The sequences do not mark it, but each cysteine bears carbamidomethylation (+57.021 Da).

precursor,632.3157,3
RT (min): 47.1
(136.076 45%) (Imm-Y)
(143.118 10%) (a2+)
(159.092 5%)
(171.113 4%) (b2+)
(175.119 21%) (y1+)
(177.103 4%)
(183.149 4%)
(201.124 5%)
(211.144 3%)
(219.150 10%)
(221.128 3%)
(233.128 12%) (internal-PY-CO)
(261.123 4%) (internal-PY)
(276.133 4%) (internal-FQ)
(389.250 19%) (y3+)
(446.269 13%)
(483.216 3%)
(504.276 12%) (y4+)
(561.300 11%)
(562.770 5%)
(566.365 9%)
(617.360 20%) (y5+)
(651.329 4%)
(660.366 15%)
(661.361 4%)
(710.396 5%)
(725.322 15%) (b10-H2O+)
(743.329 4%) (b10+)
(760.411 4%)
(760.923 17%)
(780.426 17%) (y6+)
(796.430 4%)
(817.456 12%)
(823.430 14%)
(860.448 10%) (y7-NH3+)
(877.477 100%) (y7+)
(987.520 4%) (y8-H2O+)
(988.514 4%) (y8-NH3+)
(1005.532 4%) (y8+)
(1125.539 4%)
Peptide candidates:
1. VADGGGAGGTFQPYLDTLR (very strong, 99%)
PTMs: none
Formula: C83H127N23O28
Calculated monoisotopic mass: 1893.9221 Da
Precursor error: +1.7 ppm
Matched intensity: 66%
From protein: Signal recognition particle receptor subunit beta (SRPRB, Q9Y5M8)
Taxon: Homo sapiens
Stretches of unproven order: V1-A2, D3-T10, T17-L18

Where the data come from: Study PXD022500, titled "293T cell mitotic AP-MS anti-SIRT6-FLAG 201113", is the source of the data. Source species: Homo sapiens. Conditions of this sample: strain: HEK293T; material: cells; treatment: paclitaxel (mitotic arrest); time: mitosis; medium: DMEM with 10% fetal bovine serum; extract: anti-FLAG immunoprecipitation, in-gel digest. The proteins underwent trypsin digestion. These are HCD spectra acquired on Q Exactive HF.